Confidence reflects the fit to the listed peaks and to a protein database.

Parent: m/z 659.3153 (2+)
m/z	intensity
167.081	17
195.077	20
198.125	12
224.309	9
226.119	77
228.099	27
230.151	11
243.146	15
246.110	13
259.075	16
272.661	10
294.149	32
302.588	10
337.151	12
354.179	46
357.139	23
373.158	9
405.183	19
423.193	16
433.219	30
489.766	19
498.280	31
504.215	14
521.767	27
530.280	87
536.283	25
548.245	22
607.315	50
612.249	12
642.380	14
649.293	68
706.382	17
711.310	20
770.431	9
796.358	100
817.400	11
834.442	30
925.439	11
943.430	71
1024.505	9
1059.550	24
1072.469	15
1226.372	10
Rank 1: (-17.03)-QM(+15.99)PQQVALEM(+15.99)K
Conf.: confident
Alternative assignments: none found
Mods: cyclisation to pyroglutamate on the N-terminus, oxidation on M2 and oxidation on M10
Molecular formula: C55H92N14O19S2
Theoretical neutral mass: 1316.6105 Da
Precursor error: +4.2 ppm
Bonds covered: 7 of 10
Protein: Vitellogenin-6 (BV898_04117, A0A1W0X3L9)
Residues: 1033-1043
Species: Hypsibius exemplaris
Order not shown by the fragments: Q1-M2, P3-Q4, M10-K11
Fragment ions: 195.077 is b2-CH4SO+, 230.151 is y2-CH4SO+, 259.075 is b2+, 294.149 is y2+, 354.179 is int. PQQ, 373.158 is int. M(+15.99)PQ, 405.183 is y3-H2O+, 423.193 is y3+, 498.280 is y9-CH4SO++, 521.767 is y9-NH3++, 530.280 is y9++, 536.283 is y4+, 548.245 is b5-CH4SO+, 607.315 is y5+, 612.249 is b5+, 642.380 is y6-CH4SO+, 706.382 is y6+, 711.310 is b6+, 834.442 is y7+, 1059.550 is y9+

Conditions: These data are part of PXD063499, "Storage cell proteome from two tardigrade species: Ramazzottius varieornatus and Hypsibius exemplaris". The study covers Ramazzottius varieornatus and Hypsibius exemplaris. Two tardigrade species with different desiccation tolerance were compared by proteomics of their isolated storage cells, aiming to identify protein differences that could explain the tolerance disparity. Storage cells were isolated from starved adult animals of each species. The sample: material: storage cells; treatment: starved 48 h. The proteins had been digested by trypsin. Instrument and fragmentation method: Orbitrap Exploris 480, HCD.